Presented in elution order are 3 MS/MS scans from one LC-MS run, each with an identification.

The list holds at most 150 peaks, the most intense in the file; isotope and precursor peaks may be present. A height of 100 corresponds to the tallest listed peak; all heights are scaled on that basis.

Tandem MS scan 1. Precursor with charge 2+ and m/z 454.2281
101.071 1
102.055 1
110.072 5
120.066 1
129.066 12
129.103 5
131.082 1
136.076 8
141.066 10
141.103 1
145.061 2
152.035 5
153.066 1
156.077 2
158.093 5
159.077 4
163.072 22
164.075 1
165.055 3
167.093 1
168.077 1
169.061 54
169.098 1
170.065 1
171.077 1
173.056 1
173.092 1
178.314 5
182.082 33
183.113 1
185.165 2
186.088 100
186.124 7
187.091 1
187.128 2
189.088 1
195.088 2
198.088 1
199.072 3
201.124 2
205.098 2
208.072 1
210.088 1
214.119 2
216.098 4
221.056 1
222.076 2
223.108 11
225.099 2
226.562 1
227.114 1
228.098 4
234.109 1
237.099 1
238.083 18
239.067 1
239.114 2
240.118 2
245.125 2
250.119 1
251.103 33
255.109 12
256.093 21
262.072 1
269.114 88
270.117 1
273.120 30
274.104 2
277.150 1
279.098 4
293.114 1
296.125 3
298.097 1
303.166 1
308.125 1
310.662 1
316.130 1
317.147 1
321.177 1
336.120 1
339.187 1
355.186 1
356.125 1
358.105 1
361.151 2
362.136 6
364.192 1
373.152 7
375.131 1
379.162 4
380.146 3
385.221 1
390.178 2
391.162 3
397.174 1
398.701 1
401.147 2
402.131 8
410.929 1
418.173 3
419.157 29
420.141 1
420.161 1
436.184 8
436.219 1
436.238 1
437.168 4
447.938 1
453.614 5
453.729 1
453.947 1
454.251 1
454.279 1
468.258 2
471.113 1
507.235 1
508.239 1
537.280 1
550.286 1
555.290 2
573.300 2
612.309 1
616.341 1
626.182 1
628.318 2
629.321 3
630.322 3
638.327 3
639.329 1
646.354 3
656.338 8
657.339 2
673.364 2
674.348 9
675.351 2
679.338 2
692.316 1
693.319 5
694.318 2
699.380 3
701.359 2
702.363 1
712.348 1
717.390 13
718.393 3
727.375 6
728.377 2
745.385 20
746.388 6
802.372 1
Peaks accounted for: a1 = 102.055, y2-18 = 145.061, y2 = 163.072, y2 M+1 = 164.075, a2 = 201.124, y3-18 = 216.098, y3 = 234.109, y4-18 = 317.147, b7-18^2 = 364.192, b3 = 385.221, b4-18 = 468.258, b5-18 = 555.290, b5 = 573.300, a6 = 646.354, b6-18 = 656.338, b6-18 M+1 = 657.339, b6 = 674.348, b6 M+1 = 675.351, y7 = 679.338, a7 = 717.390, a7 M+1 = 718.393, b7-18 = 727.375, b7-18 M+1 = 728.377, b7 = 745.385, b7 M+1 = 746.388
Top hit: EVRTSTASG
Conf.: fairly confident, 85%
Lower-ranked matches: something else (doubtful, 15%)

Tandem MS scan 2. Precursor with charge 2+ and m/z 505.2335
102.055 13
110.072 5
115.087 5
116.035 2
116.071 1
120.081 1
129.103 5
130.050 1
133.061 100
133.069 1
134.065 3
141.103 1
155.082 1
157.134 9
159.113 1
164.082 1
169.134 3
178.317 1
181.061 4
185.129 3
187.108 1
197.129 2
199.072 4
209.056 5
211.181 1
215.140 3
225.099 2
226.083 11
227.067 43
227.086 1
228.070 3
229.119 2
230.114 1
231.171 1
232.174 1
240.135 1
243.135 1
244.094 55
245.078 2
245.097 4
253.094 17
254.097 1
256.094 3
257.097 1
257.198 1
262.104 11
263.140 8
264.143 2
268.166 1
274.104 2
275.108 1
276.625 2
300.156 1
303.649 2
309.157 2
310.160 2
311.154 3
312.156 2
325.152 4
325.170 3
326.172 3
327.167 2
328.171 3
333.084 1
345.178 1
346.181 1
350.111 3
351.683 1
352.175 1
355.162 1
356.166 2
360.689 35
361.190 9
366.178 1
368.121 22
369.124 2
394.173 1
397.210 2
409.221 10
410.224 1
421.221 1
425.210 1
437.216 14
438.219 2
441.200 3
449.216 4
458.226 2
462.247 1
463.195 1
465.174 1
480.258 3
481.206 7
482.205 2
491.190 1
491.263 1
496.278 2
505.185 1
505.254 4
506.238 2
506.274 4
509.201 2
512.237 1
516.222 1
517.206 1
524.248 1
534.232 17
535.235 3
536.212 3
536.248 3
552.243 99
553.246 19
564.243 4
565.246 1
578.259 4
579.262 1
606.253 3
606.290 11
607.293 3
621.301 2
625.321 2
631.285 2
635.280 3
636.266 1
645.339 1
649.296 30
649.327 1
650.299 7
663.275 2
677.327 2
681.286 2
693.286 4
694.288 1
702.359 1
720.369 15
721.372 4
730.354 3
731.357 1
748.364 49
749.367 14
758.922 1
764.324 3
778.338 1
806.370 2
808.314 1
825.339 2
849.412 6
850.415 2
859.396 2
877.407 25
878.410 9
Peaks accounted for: imm(E) = 102.055, imm(H) = 110.072, y1-17 = 116.035, y1 = 133.061, y1 M+1 = 134.065, a2 = 157.134, PV-28 internal = 169.134, b2 = 185.129, PV internal = 197.129, DH-28 internal = 225.099, LD internal = 229.119, y2-18 = 244.094, y2-17 = 245.078, y2-18 M+1 = 245.097, DH internal = 253.094, DH internal M+1 = 254.097, y2 = 262.104, b5^2 = 276.625, b3 = 300.156, DPV internal = 312.156, b6^2 = 325.152, PVE internal = 326.172, LDH internal = 366.178, DHD internal = 368.121, DHD internal M+1 = 369.124, a4 = 409.221, a4 M+1 = 410.224, b4 = 437.216, b4 M+1 = 438.219, y4-17 = 441.200, HDPV internal = 449.216, y4 = 458.226, DHDP internal = 465.174, LDHD internal = 481.206, LDHD internal M+1 = 482.205, a5 = 524.248, b5-18 = 534.232, b5-18 M+1 = 535.235, b5 = 552.243, b5 M+1 = 553.246, a6 = 621.301, b6-18 = 631.285, b6 = 649.296, b6 M+1 = 650.299, y6-17 = 693.286, y6-17 M+1 = 694.288, a7 = 720.369, a7 M+1 = 721.372, b7-18 = 730.354, b7-18 M+1 = 731.357, b7 = 748.364, b7 M+1 = 749.367, y7-17 = 808.314, y7 = 825.339, a8 = 849.412, a8 M+1 = 850.415, b8-18 = 859.396, b8 = 877.407, b8 M+1 = 878.410
Top hit: ALDHDPVEN
Conf.: confident, 99%

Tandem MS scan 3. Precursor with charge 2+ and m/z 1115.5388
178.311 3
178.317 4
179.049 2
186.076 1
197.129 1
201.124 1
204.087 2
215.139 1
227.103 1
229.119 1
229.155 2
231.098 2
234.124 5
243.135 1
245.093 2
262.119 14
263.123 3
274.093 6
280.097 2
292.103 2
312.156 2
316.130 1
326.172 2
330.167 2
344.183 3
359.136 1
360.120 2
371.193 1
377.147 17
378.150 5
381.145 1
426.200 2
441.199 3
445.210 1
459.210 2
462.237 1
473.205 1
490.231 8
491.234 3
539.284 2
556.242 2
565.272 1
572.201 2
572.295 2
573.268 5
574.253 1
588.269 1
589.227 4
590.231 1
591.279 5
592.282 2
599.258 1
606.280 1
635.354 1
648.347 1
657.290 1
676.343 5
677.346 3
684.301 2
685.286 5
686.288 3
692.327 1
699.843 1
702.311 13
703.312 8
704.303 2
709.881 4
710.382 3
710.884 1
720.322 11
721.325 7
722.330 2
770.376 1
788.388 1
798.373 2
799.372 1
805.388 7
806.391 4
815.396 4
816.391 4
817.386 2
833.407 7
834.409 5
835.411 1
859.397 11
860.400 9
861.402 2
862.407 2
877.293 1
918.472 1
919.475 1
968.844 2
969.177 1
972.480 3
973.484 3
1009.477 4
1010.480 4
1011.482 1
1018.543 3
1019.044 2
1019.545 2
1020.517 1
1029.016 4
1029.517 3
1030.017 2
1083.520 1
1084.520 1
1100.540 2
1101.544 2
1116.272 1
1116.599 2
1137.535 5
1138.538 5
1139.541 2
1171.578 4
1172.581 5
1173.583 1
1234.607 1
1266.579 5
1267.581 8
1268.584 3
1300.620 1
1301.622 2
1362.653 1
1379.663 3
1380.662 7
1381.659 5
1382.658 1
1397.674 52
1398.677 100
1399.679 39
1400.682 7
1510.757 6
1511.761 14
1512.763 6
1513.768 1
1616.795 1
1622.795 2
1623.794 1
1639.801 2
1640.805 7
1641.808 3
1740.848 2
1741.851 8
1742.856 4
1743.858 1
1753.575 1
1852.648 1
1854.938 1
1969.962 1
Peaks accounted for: LT-18 internal = 197.129, N[Deamidated]L-28 internal = 201.124, LT internal = 215.139, PE internal = 227.103, N[Deamidated]L internal = 229.119, TE internal = 231.098, a2 = 234.124, y2-18 = 243.135, b2-17 = 245.093, b2 = 262.119, b2 M+1 = 263.123, N[Deamidated]LT-18 internal = 312.156, LTE-18 internal = 326.172, N[Deamidated]LT internal = 330.167, LTE internal = 344.183, b3-18 = 359.136, b3-17 = 360.120, y3-18 = 371.193, b3 = 377.147, b3 M+1 = 378.150, PEAQ internal = 426.200, N[Deamidated]LTE internal = 459.210, a4 = 462.237, b4-17 = 473.205, b4 = 490.231, b4 M+1 = 491.234, PEAQI internal = 539.284, b5-18 = 573.268, b5-17 = 574.253, b5 = 591.279, b5 M+1 = 592.282, PEAQIH internal = 676.343, PEAQIH internal M+1 = 677.346, a6 = 692.327, b6-18 = 702.311, b6-18 M+1 = 703.312, b6 = 720.322, b6 M+1 = 721.325, b6 M+2 = 722.330, b7-18 = 815.396, b7 = 833.407, b7 M+1 = 834.409, b7 M+2 = 835.411, y7 = 859.397, y7 M+1 = 860.400, y7 M+2 = 861.402, y7 M+3 = 862.407, y16-18^2 = 918.472, y8 = 972.480, y8 M+1 = 973.484, y9-17 = 1083.520, y9-17 M+1 = 1084.520, y9 = 1100.540, y9 M+1 = 1101.544, y10 = 1171.578, y10 M+1 = 1172.581, y10 M+2 = 1173.583, y11 = 1300.620, y12-18 = 1379.663, y12 = 1397.674, y13 = 1510.757, y14 = 1639.801, y15 = 1740.848
Top hit: NFN[Deamidated]LTEIPEAQIHEGFQEL
Conf.: confident, 99%

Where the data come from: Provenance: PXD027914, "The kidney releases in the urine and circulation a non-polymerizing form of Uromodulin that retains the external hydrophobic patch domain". The sample material stems from Homo sapiens. Conditions of this sample: method: Orbitrap Fusion Lumos, chymotrypsin digest, EThcD. enzyme=chymotrypsin. These are HCD spectra.